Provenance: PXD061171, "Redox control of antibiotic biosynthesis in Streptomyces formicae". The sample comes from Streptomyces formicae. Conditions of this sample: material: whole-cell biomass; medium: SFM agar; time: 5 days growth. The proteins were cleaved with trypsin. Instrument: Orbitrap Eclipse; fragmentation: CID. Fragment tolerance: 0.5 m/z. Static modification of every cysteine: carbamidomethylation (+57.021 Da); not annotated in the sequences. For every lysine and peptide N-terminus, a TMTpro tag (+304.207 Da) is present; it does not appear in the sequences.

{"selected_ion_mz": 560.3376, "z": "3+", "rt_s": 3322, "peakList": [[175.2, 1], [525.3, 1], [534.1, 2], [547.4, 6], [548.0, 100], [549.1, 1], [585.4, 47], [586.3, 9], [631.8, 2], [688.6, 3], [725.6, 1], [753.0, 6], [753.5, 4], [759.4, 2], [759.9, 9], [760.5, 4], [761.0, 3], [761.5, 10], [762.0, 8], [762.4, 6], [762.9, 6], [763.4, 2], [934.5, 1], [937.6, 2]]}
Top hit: IEKDPALER
How sure: 0.99
Other candidates: none
Modifications: only the fixed ones
Molecular formula: C62[13C]14H129N15[15N]4O22
Precursor error: -0.1 ppm
Explained intensity: 73%
Backbone bonds with an ion: 4 of 8
Protein: Chaperone protein ClpB (clpB, A0A291QCB4)
Observed mass: 1677.991 Da
Annotation:
y1 175.2
b2 547.4
b4^2 548.0
y5 585.4
y5 13C 586.3
b7^2 688.6
b8^2 753.0